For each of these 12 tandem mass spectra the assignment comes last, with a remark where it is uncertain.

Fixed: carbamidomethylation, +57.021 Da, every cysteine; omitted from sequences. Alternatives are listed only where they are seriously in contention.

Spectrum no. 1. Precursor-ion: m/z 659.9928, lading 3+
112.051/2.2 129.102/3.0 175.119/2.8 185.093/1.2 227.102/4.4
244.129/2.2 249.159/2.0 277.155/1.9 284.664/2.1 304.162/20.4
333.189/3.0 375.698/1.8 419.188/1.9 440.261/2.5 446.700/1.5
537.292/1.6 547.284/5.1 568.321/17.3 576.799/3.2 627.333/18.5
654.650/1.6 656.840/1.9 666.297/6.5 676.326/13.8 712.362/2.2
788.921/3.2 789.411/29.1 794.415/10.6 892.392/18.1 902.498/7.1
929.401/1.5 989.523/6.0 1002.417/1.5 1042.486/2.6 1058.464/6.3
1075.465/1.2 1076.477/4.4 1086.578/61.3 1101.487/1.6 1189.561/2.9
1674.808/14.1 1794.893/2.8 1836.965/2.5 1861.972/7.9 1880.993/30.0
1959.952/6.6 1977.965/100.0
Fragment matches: 175.119 (y1), 304.162 (y2), 419.188 (y3), 547.284 (y4), 676.326 (y5), 789.411 (y6), 902.498 (y7), 989.523 (y8), 1086.578 (y9), 656.840 (y11^2), 666.297 (b5), 892.392 (b7), 446.700 (b7^2), 1076.477 (b9), 1189.561 (b10), 1674.808 (b14), 712.362 (y12-17^2), 440.261 (b4-98), 568.321 (b5-98), 284.664 (b5-98^2), 333.189 (b6-98^2), 794.415 (b7-98), 1058.464 (b9-18), 788.921 (b14-98^2), 627.333 (p-98^3), 1977.965 (p), 185.093 (int PS), 227.102 (int PE), 244.129 (int KD)
Sequence: IRTS[+79.9663]QPEPSIIEKDER (fair, 70%); IRT[+79.9663]SQPEPSIIEKDER (speculative, 30%)
Localization is not certain.
Organism: Exaiptasia diaphana | Measured neutral mass: 1976.957 Da

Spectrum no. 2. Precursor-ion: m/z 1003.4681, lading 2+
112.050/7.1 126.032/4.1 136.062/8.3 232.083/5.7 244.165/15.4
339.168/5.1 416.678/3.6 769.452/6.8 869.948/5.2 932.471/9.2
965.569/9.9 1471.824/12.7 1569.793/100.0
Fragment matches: 244.165 (y2), 769.452 (y7), 965.569 (y9), 1569.793 (y14), 1471.824 (y14-98), 339.168 (b4-98)
Sequence: TS[+79.9663]PAPPTQT[+79.9663]PVPLSEVPK (tentative, 45%); T[+79.9663]SPAPPTQT[+79.9663]PVPLSEVPK (speculative, 5%); TS[+79.9663]PAPPT[+79.9663]QTPVPLSEVPK (speculative, 5%)
Localization is not certain.
Measured neutral mass: 2004.922 Da

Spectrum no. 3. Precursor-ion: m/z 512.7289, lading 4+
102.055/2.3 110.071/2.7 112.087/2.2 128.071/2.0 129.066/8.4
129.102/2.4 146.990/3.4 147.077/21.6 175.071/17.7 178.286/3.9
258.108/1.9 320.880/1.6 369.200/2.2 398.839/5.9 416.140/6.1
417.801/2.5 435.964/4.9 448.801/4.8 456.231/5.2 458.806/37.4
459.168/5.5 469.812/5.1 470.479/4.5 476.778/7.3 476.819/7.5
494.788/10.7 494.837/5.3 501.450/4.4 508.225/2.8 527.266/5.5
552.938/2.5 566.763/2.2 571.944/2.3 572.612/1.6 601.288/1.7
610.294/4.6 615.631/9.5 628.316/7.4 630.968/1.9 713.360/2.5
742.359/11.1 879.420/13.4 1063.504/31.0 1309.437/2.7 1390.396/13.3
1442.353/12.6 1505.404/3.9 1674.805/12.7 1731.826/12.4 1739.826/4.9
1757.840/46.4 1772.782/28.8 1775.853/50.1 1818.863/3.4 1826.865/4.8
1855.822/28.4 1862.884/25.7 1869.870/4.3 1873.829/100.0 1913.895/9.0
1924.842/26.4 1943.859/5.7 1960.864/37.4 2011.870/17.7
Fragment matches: 369.200 (y3), 456.231 (y4), 527.266 (y5), 628.316 (y6), 742.359 (y7), 879.420 (y8), 1063.504 (y10), 1772.782 (y16), 1873.829 (y17), 1960.864 (y18), 175.071 (b2), 566.763 (y11-98^2), 1674.805 (y16-98), 1775.853 (y17-98), 1855.822 (y17-18), 1862.884 (y18-98), 258.108 (b3-18), 147.077 (a2), 508.225 (p-18^4), 110.071 (immonium H), 112.087 (immonium R-17)
Sequence: SSTTRPSTS[+79.9663]PSHNTASHGR (good, 95%)
Formula: C77H127N30O34P | Mass error: -0.2 ppm | Measured neutral mass: 2046.886 Da

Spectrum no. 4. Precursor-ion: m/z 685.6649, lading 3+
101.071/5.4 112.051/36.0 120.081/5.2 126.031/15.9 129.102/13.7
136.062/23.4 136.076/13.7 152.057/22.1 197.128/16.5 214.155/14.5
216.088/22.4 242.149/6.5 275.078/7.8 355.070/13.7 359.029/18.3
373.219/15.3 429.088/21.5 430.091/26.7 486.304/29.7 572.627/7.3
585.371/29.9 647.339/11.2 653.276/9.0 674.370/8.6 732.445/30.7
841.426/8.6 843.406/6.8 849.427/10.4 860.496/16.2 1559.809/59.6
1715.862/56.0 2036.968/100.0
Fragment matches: 373.219 (y3), 486.304 (y4), 585.371 (y5), 732.445 (y6), 860.496 (y7), 674.370 (y11^2), 1559.809 (y13), 242.149 (b2), 1715.862 (y15-98), 653.276 (b11-18^2), 101.071 (a1), 214.155 (a2), 120.081 (immonium F)
Sequence: QLSS[+79.9663]PDETEKQFVLTPR (good, 85%); QLS[+79.9663]SPDETEKQFVLTPR (speculative, 15%)
Localization is not certain.
Formula: C86H140N23O33P | Mass error: +0.3 ppm | Organism: Exaiptasia diaphana | Measured neutral mass: 2053.973 Da

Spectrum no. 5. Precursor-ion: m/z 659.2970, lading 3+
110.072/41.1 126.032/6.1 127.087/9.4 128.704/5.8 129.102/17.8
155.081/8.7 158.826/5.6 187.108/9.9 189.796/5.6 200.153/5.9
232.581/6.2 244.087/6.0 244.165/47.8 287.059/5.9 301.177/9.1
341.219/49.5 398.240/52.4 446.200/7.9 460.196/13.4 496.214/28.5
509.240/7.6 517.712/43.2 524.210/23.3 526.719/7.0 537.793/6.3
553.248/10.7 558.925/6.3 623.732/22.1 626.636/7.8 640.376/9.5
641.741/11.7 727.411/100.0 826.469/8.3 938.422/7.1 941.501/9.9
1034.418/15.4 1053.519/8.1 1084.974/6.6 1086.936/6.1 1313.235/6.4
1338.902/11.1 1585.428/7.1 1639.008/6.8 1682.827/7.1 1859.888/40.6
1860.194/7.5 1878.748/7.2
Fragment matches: 244.165 (y2), 341.219 (y3), 398.240 (y4), 640.376 (y6), 727.411 (y7), 826.469 (y8), 941.501 (y9), 524.210 (b5), 129.102 (y1-18), 1053.519 (y10-17), 526.719 (b10-98^2), 496.214 (a5), 626.636 (p-98^3), 127.087 (int GP-28), 155.081 (int GP), 187.108 (int VS), 110.072 (immonium H)
Sequence: [-17.0265]-QSSTHS[+79.9663]SKEDVSNKGPPK (tentative, 50%); [-17.0265]-QSSTHSS[+79.9663]KEDVSNKGPPK (speculative, 35%)
Localization is not certain.
Organism: Exaiptasia diaphana | Measured neutral mass: 1974.869 Da

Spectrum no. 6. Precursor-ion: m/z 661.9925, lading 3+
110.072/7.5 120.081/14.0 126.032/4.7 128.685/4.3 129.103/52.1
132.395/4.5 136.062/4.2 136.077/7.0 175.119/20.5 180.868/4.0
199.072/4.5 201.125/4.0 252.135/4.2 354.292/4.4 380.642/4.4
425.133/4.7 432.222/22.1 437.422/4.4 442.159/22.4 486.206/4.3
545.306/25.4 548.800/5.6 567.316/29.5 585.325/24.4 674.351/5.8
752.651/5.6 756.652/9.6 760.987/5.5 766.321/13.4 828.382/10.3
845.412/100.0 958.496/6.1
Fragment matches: 175.119 (y1), 432.222 (y3), 545.306 (y4), 674.351 (y5), 845.412 (y7), 958.496 (y8), 585.325 (b5), 828.382 (y7-17), 567.316 (b5-18), 442.159 (int PDND)
Sequence: EDLKVPDNDLGNEIQER (good, 90%)
Formula: C82H134N24O33 | Mass error: +0.6 ppm | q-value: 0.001 | Organism: Exaiptasia diaphana | Measured neutral mass: 1982.956 Da

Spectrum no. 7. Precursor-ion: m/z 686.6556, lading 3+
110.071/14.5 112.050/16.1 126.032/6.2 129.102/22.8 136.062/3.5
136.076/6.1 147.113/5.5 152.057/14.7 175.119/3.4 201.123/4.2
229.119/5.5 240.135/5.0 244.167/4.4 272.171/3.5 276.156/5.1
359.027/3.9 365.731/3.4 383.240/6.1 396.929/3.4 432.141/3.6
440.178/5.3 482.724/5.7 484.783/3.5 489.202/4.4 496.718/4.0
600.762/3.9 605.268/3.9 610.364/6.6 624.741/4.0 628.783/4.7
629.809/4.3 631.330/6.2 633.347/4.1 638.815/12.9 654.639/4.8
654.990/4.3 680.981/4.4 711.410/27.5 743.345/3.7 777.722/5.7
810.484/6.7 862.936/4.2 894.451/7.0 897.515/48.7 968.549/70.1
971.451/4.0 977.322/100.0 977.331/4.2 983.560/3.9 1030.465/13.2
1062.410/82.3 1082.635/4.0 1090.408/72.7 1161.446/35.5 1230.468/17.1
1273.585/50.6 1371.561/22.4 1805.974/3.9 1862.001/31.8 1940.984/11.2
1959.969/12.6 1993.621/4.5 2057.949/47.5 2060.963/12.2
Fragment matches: 147.113 (y1), 383.240 (y3), 610.364 (y5), 711.410 (y6), 810.484 (y7), 897.515 (y8), 968.549 (y9), 484.783 (y9^2), 432.141 (b6^2), 977.322 (b7), 1090.408 (b8), 1161.446 (b9), 624.741 (b10^2), 129.102 (y1-18), 440.178 (b7-98^2), 496.718 (b8-98^2), 1230.468 (b10-18), 1062.410 (a8), 680.981 (p-17^3), 2057.949 (p), 201.123 (int VT), 110.071 (immonium H)
Sequence: RRS[+79.9663]S[+79.9663]SENIASVTNIHVK (speculative, 35%); RRS[+79.9663]SS[+79.9663]ENIASVTNIHVK (speculative, 35%); RRSS[+79.9663]S[+79.9663]ENIASVTNIHVK (speculative, 30%)
Localization is not certain.
Organism: Exaiptasia diaphana | Measured neutral mass: 2056.945 Da

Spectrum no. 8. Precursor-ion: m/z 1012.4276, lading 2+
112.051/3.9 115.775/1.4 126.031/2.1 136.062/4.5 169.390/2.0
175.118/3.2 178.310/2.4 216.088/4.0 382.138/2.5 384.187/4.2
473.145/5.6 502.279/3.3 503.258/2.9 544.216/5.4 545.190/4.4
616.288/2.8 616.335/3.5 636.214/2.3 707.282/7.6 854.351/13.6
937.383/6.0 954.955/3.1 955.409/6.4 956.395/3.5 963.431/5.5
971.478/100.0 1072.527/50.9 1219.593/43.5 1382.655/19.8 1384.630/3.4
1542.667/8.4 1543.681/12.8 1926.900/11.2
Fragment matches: 175.118 (y1), 503.258 (y4), 616.335 (y5), 971.478 (y8), 1072.527 (y9), 1219.593 (y10), 1382.655 (y11), 1542.667 (y12), 384.187 (b4-98), 544.216 (b5-98), 707.282 (b6-98), 854.351 (b7-98), 955.409 (b8-98), 963.431 (p-98^2), 1543.681 (y12 M+1)
Sequence: VS[+79.9663]SQCYFTPEEIEQAR (tentative, 55%); VSS[+79.9663]QCYFTPEEIEQAR (tentative, 45%)
Localization is not certain.
Organism: Exaiptasia diaphana | Measured neutral mass: 2022.841 Da

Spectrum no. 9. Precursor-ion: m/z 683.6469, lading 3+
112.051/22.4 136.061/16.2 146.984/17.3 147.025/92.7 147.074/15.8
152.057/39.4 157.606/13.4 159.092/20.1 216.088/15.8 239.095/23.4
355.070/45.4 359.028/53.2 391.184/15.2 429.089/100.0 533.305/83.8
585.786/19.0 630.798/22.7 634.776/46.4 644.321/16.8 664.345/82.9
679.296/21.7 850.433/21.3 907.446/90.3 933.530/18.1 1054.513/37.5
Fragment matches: 533.305 (y5), 664.345 (y6), 907.446 (y8), 1054.513 (y9), 159.092 (immonium W)
Sequence: DNS[+79.9663]KKDAGVFGWMGTLSR (good, 90%)
Formula: C85H134N25O30PS | Mass error: +0.1 ppm | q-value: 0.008 | Organism: Exaiptasia diaphana | Measured neutral mass: 2047.919 Da

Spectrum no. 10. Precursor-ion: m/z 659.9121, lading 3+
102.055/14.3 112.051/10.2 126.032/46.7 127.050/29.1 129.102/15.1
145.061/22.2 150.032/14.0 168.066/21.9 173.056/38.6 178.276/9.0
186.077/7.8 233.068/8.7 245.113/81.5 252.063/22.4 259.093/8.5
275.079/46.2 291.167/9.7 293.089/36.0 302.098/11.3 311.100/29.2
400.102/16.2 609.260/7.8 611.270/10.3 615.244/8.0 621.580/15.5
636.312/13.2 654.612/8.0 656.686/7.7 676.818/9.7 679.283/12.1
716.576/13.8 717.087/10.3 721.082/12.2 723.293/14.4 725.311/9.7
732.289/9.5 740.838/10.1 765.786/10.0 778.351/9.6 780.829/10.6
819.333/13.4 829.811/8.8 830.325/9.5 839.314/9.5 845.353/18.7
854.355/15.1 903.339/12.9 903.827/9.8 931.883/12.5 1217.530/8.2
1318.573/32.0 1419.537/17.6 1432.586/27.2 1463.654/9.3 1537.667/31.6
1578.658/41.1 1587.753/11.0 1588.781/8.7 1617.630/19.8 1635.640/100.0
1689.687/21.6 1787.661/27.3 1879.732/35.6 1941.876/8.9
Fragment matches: 245.113 (y2), 1419.537 (y11), 903.339 (y14^2), 173.056 (b2), 302.098 (b3), 725.311 (y12-98^2), 765.786 (y12-17^2), 1578.658 (y13-98), 829.811 (y13-18^2), 1787.661 (y14-18), 854.355 (y14-98^2), 1635.640 (b14-98), 145.061 (a2), 102.055 (immonium E)
Sequence: GDEEQNDRTSRS[+79.9663]PT[+79.9663]PE (tentative, 55%); GDEEQNDRTS[+79.9663]RSPT[+79.9663]PE (speculative, 15%); GDEEQNDRTS[+79.9663]RS[+79.9663]PTPE (speculative, 10%); GDEEQNDRT[+79.9663]SRSPT[+79.9663]PE (speculative, 5%)
Localization is not certain.
Organism: Exaiptasia diaphana | Measured neutral mass: 1976.714 Da

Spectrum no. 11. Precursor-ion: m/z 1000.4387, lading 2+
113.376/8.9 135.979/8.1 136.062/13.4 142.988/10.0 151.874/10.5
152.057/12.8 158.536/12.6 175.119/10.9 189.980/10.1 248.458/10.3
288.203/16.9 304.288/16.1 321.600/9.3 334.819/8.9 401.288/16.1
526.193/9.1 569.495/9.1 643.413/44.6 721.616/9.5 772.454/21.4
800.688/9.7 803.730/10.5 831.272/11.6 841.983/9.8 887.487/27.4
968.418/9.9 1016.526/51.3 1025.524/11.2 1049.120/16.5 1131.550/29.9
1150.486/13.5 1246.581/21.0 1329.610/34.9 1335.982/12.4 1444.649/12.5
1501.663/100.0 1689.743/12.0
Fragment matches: 175.119 (y1), 288.203 (y2), 401.288 (y3), 643.413 (y5), 772.454 (y6), 887.487 (y7), 1016.526 (y8), 1131.550 (y9), 1246.581 (y10), 1329.610 (y11-98), 1444.649 (y12-98), 1501.663 (y13-98), 1689.743 (y15-98)
Sequence: IVSTGDT[+79.9663]DDEDELELLR (firm, 98%)
Formula: C79H131N20O38P | Mass error: -2.1 ppm | Organism: Exaiptasia diaphana | Measured neutral mass: 1998.863 Da

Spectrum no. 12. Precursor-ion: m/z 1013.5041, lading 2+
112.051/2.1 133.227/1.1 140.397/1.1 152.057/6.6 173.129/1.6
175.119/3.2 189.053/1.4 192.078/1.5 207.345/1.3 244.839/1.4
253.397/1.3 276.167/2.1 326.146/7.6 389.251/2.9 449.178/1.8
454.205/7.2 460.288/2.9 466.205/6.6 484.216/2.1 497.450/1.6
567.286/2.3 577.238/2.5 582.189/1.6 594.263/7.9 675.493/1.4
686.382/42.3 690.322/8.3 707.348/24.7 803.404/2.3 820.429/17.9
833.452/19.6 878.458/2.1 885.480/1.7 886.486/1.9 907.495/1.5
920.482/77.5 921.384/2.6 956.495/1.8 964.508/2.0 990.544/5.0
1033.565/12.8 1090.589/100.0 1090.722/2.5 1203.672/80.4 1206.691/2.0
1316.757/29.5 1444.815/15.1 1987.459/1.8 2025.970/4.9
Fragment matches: 175.119 (y1), 276.167 (y2), 389.251 (y3), 460.288 (y4), 686.382 (y6), 833.452 (y7), 920.482 (y8), 1033.565 (y9), 1090.589 (y10), 1203.672 (y11), 1316.757 (y12), 1444.815 (y13), 582.189 (b5), 885.480 (y16-98^2), 484.216 (b5-98), 964.508 (p-98^2)
Sequence: GTS[+79.9663]QQQILGISFPEALTR (good, 95%); GT[+79.9663]SQQQILGISFPEALTR (speculative, 5%)
Localization is not certain.
Formula: C85H141N24O31P | Mass error: +0.2 ppm | Organism: Exaiptasia diaphana | Measured neutral mass: 2024.994 Da

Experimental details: Source species: Exaiptasia diaphana. Digestion: trypsin. Fragments with a clear isotope pattern were recalculated as singly charged ions.